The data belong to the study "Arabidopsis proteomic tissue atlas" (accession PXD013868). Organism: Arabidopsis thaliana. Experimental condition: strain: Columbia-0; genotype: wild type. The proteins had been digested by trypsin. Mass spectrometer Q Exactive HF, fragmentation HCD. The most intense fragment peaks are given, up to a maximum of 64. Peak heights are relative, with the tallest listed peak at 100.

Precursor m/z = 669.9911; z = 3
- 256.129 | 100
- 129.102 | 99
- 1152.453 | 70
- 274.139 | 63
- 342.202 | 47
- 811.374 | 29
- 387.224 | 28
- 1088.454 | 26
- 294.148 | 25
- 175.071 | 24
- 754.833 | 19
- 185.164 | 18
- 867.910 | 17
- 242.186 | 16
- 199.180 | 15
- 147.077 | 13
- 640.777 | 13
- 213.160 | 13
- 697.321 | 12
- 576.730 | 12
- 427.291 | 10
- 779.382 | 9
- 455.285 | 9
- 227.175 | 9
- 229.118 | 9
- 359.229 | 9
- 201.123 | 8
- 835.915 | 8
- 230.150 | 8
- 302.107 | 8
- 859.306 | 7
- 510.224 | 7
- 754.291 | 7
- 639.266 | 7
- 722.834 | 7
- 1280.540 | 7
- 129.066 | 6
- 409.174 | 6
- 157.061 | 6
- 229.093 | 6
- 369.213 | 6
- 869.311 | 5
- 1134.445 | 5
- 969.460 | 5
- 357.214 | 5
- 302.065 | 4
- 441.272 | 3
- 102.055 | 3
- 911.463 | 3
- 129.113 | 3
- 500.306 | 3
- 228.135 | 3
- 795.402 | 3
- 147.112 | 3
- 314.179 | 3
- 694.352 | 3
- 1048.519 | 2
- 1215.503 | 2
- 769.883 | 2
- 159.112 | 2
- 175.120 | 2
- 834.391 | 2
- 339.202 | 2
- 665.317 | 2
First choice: SSVLIDIKPWDDETDM(ox)K
Match confidence: high
Also possible: SSVLLEVKPWDDETDM(ox)K, very low
PTMs: oxidation on M16; Elemental formula: C87H138N20O32S; Calculated monoisotopic mass: 2006.9507 Da; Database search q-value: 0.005; Measured neutral mass: 2006.951 Da; Order taken from the database: P9-W10
Annotation for the leading candidate: immonium E (102.055) | y1-H2O (129.102) | a2 (147.077) | y1 (147.112) | b2-H2O (157.061) | b2 (175.071) | internal VL-CO (185.164) | internal LI-CO (199.180) | internal ID-CO (201.123) | internal VL (213.160) | internal LI (227.175) | internal ID (229.118) | y2-CH4SO (230.150) | internal IK (242.186) | b3-H2O (256.129) | b3 (274.139) | y2 (294.148) | internal LID (342.202) | internal DIK (357.214) | a4 (359.229) | b4-H2O (369.213) | b4 (387.224) | y3 (409.174) | internal VLID (441.272) | internal LIDI (455.285) | b5 (500.306) | y4 (510.224) | y9++ (576.730) | y5 (639.266) | y10++ (640.777) | y11-CH4SO++ (665.317) | y11++ (697.321) | y12-CH4SO++ (722.834) | y6 (754.291) | y12++ (754.833) | y13++ (811.374) | y14-CH4SO++ (835.915) | y14++ (867.910) | y7 (869.311) | y9-CH4SO (1088.454) | y9-H2O (1134.445) | y9 (1152.453) | y10 (1280.540)